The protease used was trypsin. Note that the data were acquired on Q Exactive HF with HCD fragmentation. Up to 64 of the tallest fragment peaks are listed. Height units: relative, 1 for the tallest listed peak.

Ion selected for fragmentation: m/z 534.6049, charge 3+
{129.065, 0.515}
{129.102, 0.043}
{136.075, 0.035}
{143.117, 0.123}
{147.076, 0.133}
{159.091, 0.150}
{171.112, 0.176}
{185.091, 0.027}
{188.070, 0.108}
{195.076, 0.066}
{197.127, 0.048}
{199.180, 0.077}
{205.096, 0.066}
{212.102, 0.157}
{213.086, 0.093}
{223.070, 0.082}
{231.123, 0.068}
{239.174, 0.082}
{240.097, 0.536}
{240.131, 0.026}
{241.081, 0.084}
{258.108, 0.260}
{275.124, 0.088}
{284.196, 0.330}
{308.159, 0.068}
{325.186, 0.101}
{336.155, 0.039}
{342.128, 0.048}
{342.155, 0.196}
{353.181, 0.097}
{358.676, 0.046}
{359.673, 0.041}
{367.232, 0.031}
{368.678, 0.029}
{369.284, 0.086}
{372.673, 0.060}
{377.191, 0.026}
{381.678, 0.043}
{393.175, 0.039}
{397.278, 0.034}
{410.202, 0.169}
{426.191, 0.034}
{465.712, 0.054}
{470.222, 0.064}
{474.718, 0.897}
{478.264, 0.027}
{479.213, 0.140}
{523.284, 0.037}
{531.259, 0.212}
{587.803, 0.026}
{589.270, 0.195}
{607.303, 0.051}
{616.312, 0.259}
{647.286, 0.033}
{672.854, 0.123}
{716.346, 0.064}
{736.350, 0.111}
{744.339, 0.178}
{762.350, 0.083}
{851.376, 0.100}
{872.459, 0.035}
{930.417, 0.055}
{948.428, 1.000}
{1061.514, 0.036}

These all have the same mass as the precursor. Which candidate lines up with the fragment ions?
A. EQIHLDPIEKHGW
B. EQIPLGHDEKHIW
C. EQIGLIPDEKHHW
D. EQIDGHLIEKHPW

Best fit: C
The number of matched b and y ions is 6 for A, 4 for B, 16 for C and 4 for D.

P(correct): 0.99
Explained peaks:
143.117: internal IG-CO
159.091: imm W
171.112: internal IG
185.091: internal PD-CO
205.096: y(1)
213.086: internal PD
240.097: b(2)-H2O
241.081: b(2)-NH3
258.108: b(2)
275.124: internal HH
284.196: internal IGL
342.128: internal PDE
342.155: y(2)
353.181: b(3)-H2O
359.673: y(5)-H2O++
368.678: y(5)++
397.278: internal IGLI
410.202: b(4)-H2O
426.191: y(6)++
465.712: y(7)-H2O++
470.222: internal PDEK
474.718: y(7)++
479.213: y(3)
523.284: b(5)-H2O
531.259: y(8)++
587.803: y(9)++
607.303: y(4)
616.312: y(10)++
672.854: y(11)++
736.350: y(5)
744.339: internal PDEKHH
851.376: y(6)
930.417: y(7)-H2O
948.428: y(7)
1061.514: y(8)